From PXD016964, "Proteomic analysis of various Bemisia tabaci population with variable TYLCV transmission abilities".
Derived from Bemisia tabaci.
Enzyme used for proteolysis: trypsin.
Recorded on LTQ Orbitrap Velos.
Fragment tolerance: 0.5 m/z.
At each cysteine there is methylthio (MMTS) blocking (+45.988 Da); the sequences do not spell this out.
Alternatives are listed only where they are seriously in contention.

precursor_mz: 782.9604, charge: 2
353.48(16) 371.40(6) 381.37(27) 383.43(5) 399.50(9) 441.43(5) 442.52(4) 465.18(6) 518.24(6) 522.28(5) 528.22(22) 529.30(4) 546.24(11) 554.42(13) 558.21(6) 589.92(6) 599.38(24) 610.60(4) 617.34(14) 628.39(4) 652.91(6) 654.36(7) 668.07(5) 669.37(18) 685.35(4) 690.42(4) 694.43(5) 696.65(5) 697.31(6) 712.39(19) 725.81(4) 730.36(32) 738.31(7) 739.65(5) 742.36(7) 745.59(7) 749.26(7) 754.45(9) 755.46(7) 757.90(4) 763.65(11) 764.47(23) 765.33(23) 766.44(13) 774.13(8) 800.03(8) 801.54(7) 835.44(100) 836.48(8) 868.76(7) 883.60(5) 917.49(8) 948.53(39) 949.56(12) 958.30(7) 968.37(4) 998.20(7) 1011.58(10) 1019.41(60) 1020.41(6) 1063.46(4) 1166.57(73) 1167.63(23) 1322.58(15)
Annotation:
518.24,a5
528.22,b5-H2O
529.30,b5-H2O M+1
546.24,b5
554.42,y4
599.38,b6-H2O
617.34,b6
712.39,b7-H2O
730.36,b7
738.31,y6
774.13,p-H2O^2
835.44,y7
836.48,y7 M+1
948.53,y8
949.56,y8 M+1
1011.58,b10
1019.41,y9
1020.41,y9 M+1
1166.57,y10
1167.63,y10 M+1
1322.58,y12
Sequence: ELGVFALPAILFFK, 0.99
Chemical formula: C80H121N15O17; Calculated mass: 1563.9065 Da; Precursor error: -0.2 ppm; Intensity explained: 60%; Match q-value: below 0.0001; Protein match: Thioredoxin domain-containing protein (BEMITA_LOCUS10480, A0A9P0F4Q0); Protein's organism: Bemisia tabaci; Measured neutral mass: 1563.906 Da